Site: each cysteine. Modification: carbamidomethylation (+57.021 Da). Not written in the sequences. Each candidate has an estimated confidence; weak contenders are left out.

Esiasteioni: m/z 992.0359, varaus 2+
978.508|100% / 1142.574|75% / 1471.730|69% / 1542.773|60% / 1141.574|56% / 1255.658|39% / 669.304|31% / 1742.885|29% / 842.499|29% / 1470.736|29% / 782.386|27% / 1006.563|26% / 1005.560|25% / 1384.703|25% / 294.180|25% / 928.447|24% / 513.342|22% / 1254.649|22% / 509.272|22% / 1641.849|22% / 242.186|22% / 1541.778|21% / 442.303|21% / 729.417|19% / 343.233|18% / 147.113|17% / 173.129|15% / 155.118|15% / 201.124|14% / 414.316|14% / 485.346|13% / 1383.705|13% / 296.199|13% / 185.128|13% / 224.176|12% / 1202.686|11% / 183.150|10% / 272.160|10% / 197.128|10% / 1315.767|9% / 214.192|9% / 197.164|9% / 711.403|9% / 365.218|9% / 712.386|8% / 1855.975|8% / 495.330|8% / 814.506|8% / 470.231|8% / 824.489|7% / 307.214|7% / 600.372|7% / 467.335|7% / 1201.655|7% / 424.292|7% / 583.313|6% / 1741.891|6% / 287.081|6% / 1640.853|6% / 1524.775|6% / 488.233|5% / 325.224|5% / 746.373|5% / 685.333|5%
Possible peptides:
1. KLTVASEIYPVLCGSAFK [near certain]
Elemental formula: C91H147N21O26S
Precursor mass error: +1.3 ppm
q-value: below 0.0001
Protein: Elongation factor G (fusA, A0A4Y4B0X9)
Stretches of unproven order: K1-L2, P10-V11, G14-S15
Fragment ions: 147.113: y1; 173.129: internal-TV-28; 197.128: internal-PV; 201.124: internal-TV; 214.192: a2; 224.176: b2-18; 242.186: b2; 272.160: internal-TVA; 294.180: y2; 325.224: b3-18; 343.233: b3; 365.218: y3; 424.292: b4-18; 442.303: b4; 485.346: a5; 495.330: b5-18; 509.272: y5; 513.342: b5; 600.372: b6; 669.304: y6; 711.403: b7-18; 712.386: b7-17; 729.417: b7; 782.386: y7; 814.506: a8; 824.489: b8-18; 842.499: b8; 978.508: y9; 1005.560: b9; 1006.563: b9 isotope; 1141.574: y10; 1142.574: y10 isotope; 1254.649: y11; 1383.705: y12; 1470.736: y13; 1541.778: y14; 1640.853: y15; 1741.891: y16

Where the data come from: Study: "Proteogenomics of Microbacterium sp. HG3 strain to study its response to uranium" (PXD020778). This one is from Microbacterium sp. Conditions of this sample: strain: HG3. The proteins were cleaved with trypsin. The spectra were recorded on Q Exactive HF.